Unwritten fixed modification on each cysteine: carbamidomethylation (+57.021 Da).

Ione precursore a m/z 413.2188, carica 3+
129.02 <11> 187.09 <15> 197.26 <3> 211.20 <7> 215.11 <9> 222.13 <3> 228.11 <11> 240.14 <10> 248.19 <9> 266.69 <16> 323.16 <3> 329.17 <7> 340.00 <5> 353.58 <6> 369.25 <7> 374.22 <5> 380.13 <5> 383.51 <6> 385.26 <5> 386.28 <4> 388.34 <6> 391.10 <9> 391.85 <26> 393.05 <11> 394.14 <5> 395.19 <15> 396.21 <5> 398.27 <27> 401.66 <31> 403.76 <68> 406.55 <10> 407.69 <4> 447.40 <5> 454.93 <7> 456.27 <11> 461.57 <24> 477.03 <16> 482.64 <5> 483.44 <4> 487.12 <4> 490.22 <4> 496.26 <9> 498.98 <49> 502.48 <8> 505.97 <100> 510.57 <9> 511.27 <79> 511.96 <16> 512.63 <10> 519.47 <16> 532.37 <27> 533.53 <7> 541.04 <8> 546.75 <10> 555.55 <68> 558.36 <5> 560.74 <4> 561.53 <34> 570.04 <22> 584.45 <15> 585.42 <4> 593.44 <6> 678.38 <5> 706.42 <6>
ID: HFLGNHSGIQK
Confidence in the match: 90%
Also possible: n/a
Modifications: none
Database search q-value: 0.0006
Organism: Mus musculus
Order taken from the database: H1-L3, N5-H6, S7-Q10
What each peak is:
129.02 <11>(unassigned) 187.09 <15>(unassigned) 197.26 <3>(unassigned) 211.20 <7>(unassigned) 215.11 <9>(unassigned) 222.13 <3>(unassigned) 228.11 <11>(b4 2+) 240.14 <10>(unassigned) 248.19 <9>(unassigned) 266.69 <16>(y5 2+) 323.16 <3>(unassigned) 329.17 <7>(unassigned) 340.00 <5>(unassigned) 353.58 <6>(unassigned) 369.25 <7>(unassigned) 374.22 <5>(unassigned) 380.13 <5>(unassigned) 383.51 <6>(unassigned) 385.26 <5>(unassigned) 386.28 <4>(unassigned) 388.34 <6>(unassigned) 391.10 <9>(unassigned) 391.85 <26>(unassigned) 393.05 <11>(unassigned) 394.14 <5>(unassigned) 395.19 <15>(unassigned) 396.21 <5>(unassigned) 398.27 <27>(b3) 401.66 <31>(unassigned) 403.76 <68>(unassigned) 406.55 <10>(unassigned) 407.69 <4>(unassigned) 447.40 <5>(unassigned) 454.93 <7>(unassigned) 456.27 <11>(unassigned) 461.57 <24>(unassigned) 477.03 <16>(unassigned) 482.64 <5>(unassigned) 483.44 <4>(unassigned) 487.12 <4>(unassigned) 490.22 <4>(unassigned) 496.26 <9>(unassigned) 498.98 <49>(unassigned) 502.48 <8>(unassigned) 505.97 <100>(unassigned) 510.57 <9>(unassigned) 511.27 <79>(unassigned) 511.96 <16>(unassigned) 512.63 <10>(unassigned) 519.47 <16>(unassigned) 532.37 <27>(y5) 533.53 <7>(y5 13C) 541.04 <8>(unassigned) 546.75 <10>(b10 2+) 555.55 <68>(unassigned) 558.36 <5>(unassigned) 560.74 <4>(unassigned) 561.53 <34>(unassigned) 570.04 <22>(unassigned) 584.45 <15>(unassigned) 585.42 <4>(unassigned) 593.44 <6>(unassigned) 678.38 <5>(unassigned) 706.42 <6>(b6)

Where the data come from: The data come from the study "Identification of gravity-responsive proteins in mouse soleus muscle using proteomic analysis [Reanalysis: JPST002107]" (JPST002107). Sample: Mus musculus. Peptides were generated by digestion with trypsin. Spectra were acquired by CID fragmentation; the instrument was LTQ Orbitrap Elite. Fragments were measured at unit resolution, so match them within 0.5 m/z.